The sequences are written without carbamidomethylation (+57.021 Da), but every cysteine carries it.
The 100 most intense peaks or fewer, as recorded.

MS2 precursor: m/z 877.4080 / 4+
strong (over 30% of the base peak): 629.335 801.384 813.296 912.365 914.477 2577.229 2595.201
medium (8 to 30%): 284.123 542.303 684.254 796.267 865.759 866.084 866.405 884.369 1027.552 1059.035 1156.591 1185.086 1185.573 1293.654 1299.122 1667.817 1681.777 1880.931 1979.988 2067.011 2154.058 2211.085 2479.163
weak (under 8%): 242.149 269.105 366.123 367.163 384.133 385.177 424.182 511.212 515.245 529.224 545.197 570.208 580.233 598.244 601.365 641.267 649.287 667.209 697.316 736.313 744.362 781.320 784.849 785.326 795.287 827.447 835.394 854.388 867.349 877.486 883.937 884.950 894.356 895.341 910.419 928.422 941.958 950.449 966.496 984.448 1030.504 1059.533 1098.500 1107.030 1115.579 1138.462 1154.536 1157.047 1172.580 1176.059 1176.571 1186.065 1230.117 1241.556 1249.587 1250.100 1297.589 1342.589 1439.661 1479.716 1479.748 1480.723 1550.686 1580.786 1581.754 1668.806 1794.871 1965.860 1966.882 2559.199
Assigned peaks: b7 at 912.365, b6 at 813.296, y26 at 2595.201, y26-H2O at 2577.229, y9 at 801.384, y7 at 629.335, y10 at 914.477, y13 at 1293.654, y22 at 2211.085, y18 at 1880.931, y16 at 1667.817, y12 at 1156.591, b5 at 684.254, y11 at 1027.552, a7 at 884.369, y20 at 2067.011, y21 at 2154.058, y19 at 1979.988, y6 at 542.303, y26+++ at 865.759, b6-NH3 at 796.267, y24++ at 1185.086, int(PEG) at 284.123, b7-NH3 at 895.341, y15 at 1580.786, y8 at 744.362, b2 at 269.105, b9 at 1138.462, b3 at 384.133, b26++ at 1439.661, y25++ at 1249.587, y14 at 1479.748, b4 at 570.208, b7-H2O at 894.356, y24-NH3++ at 1176.571, b3-H2O at 366.123, b10++ at 598.244, int(DWNE) at 545.197, int(PEGTGS) at 529.224, y24-H2O++ at 1176.059, y17++ at 883.937, b6-H2O at 795.287
Plausible peptides: {"HMDWNEVPEGTGSSVNVSTWHEIIGDSPAAAGR": "99%"}
PTMs: none | Elemental formula: C150H224N44O52S | Calculated mass: 3505.5957 Da | Error: +2.1 ppm | Bonds covered: 26 of 32 | From protein: AMP-dependent synthetase/ligase domain-containing protein (SMACR_03238, A0A8S8ZUA7) | Species: Sordaria macrospora | Neutral mass: 3505.603 Da | Order not fixed by the main ion series: H1-M2, P28-R33

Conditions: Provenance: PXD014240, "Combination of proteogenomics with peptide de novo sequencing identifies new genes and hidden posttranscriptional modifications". Taxon: Sordaria macrospora. Enzymatic digestion was performed using trypsin.